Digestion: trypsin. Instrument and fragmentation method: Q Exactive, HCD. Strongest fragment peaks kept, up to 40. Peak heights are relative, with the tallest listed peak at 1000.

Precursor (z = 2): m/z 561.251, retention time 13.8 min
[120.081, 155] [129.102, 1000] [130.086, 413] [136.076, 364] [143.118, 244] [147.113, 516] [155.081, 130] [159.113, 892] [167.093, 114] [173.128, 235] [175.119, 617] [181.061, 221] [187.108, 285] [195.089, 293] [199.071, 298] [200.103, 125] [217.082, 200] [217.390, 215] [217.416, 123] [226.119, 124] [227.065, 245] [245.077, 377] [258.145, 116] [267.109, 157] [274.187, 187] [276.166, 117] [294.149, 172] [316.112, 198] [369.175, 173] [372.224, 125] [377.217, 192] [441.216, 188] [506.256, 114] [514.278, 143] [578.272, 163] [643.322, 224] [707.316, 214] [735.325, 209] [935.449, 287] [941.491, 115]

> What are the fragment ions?
147.113  y1
294.149  y2
441.216  y3
578.272  y4
707.316  y5
245.077  b2
316.112  b3
129.102  y1-H2O
130.086  y1-NH3
377.217  y3-CH4SO
514.278  y4-CH4SO
643.322  y5-CH4SO
227.065  b2-H2O
217.082  a2
120.081  imm. F

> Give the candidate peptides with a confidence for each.
EDAVEHFM(ox)K, very strong

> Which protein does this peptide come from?
Poly [ADP-ribose] polymerase (Parp1, Q921K2), residues 608 to 616.

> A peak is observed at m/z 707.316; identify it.
The peak at m/z 707.316 belongs to y5, i.e. the last 5 residues (EHFMK), charge 1+.